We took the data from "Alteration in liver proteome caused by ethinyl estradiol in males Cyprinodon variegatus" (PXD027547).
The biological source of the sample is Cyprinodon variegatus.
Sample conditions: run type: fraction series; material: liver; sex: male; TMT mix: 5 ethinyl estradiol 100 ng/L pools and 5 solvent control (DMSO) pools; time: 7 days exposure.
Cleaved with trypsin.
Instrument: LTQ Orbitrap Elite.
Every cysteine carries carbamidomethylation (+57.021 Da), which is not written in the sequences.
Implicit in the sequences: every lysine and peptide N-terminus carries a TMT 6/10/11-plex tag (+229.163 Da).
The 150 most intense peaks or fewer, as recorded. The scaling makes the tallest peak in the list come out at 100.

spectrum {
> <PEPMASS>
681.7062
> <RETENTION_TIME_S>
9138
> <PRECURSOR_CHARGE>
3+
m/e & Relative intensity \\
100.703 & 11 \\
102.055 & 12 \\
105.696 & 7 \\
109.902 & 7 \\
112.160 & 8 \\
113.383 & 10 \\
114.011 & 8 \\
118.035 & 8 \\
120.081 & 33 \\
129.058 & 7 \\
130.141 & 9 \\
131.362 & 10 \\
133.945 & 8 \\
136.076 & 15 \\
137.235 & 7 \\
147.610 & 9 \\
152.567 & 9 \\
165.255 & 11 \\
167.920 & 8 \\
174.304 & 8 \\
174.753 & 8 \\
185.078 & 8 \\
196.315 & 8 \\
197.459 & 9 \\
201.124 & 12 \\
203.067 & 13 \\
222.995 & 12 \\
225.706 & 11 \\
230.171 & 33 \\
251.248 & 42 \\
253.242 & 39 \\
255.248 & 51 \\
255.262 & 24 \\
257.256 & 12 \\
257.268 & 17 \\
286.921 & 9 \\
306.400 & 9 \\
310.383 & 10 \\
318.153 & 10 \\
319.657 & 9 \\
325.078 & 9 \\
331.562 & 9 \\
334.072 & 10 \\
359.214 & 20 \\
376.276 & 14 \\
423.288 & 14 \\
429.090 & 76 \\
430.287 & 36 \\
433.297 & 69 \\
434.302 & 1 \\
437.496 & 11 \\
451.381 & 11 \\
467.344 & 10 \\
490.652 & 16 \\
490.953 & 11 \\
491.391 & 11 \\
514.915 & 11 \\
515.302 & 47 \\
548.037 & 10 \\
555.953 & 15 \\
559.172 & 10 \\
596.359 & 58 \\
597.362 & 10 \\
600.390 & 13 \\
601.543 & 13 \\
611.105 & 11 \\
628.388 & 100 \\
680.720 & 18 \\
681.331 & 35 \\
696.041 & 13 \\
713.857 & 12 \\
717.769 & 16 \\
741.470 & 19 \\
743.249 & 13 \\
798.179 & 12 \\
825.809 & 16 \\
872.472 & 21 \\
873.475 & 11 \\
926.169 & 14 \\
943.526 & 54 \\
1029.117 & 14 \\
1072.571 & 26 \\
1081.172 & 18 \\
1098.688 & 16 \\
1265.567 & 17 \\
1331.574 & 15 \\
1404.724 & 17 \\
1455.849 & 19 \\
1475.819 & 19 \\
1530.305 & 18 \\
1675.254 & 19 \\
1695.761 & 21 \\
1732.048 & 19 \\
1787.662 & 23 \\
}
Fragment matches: 376.28: y1 +K; 433.30: y2 +G; 596.36: y3 +Y; 872.47: y5 +EF; 359.21: b1 +E; 515.30: b3 +VG; 628.39: b4 +L; 741.47: b5 +L; 943.53: b7 +SD; 1072.57: b8 +E; 430.29: a2; 600.39: a4; 102.06: imm. E; 120.08: imm. F; 136.08: imm. Y; 230.17: intact tag; 130.14: reporter; 434.30: y2 iso1; 597.36: y3 iso1; 873.48: y5 iso1
Peptide: EVGLLSDEVEFYGK (0.99)
Modifications: only the fixed ones | Backbone bonds with an ion: 10 of 13 | Order taken from the database: V2-G3, S6-D7, E10-F11